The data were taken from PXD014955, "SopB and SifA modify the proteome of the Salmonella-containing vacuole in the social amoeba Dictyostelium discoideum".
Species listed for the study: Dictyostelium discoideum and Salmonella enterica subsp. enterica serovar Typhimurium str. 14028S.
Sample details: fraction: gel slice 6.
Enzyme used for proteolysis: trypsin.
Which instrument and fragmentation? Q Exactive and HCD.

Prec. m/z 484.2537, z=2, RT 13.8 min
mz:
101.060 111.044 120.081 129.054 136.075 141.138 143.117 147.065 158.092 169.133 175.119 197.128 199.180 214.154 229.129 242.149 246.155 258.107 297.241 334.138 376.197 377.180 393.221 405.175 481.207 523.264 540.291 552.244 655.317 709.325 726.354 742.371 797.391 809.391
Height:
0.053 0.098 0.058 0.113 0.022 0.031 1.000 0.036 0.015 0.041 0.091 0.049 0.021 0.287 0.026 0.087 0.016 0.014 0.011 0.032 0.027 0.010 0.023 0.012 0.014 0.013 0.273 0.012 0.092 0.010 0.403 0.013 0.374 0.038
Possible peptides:
1. [Carbamidomethyl]-IAADFFAR (prob. 0.85)
Chemical formula: C45H66N12O12 | Calculated monoisotopic mass: 966.4923 Da | Precursor error: +0.5 ppm | Bonds covered: 7 of 7 | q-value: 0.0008 | Source protein: Aspartate aminotransferase, mitochondrial (aatA, Q55F21) | Protein positions: 135-142
Marked peaks:
143.117 a1
726.354 y6
797.391 y7
214.154 a2
540.291 y4
655.317 y5
175.119 y1
242.149 b2
120.081 immonium F
334.138 int ADF
376.197 y3-NH3
229.129 y2-NH3
393.221 y3
246.155 y2
158.092 y1-NH3
481.207 int ADFF
258.107 int AAD
523.264 y4-NH3
405.175 int AADF
709.325 y6-NH3